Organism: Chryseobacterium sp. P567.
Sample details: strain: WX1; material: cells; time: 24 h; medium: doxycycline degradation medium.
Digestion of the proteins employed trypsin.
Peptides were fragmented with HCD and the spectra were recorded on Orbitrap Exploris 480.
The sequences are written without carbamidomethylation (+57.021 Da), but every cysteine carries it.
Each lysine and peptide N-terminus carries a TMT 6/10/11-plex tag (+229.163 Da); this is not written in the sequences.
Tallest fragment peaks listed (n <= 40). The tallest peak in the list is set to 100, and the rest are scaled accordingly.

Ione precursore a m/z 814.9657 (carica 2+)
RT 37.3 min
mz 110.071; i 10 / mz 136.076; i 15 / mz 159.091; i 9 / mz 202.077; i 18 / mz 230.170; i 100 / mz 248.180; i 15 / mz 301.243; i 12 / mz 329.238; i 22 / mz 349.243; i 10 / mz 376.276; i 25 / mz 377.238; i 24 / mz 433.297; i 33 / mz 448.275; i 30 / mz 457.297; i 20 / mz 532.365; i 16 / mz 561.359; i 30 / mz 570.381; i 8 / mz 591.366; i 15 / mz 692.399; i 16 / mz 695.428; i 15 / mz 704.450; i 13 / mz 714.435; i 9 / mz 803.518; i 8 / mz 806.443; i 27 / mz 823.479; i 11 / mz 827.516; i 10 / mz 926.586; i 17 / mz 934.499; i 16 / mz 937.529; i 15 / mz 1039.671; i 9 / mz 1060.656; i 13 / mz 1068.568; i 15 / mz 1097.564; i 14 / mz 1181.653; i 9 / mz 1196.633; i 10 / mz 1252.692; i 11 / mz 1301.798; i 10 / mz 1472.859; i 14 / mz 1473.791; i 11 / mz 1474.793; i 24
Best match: FALMNQYVGK
Probability: 0.99
Elemental formula: C70[13C]8H123N15[15N]2O18S
Theoretical neutral mass: 1627.9162 Da
Precursor error: +0.4 ppm
Explained intensity: 62%
Observed mass: 1627.917 Da
Peptide ends: one end was not made by the enzyme
Order not shown by the fragments: none
What each peak is:
mz,ion
376.276,y1
433.297,y2
532.365,y3
695.428,y4
823.479,y5
937.529,y6
1068.568,y7
1181.653,y8
1252.692,y9
377.238,b1
448.275,b2
561.359,b3
692.399,b4
806.443,b5
934.499,b6
1097.564,b7
1196.633,b8
349.243,a1
136.076,imm Y
230.170,tag ion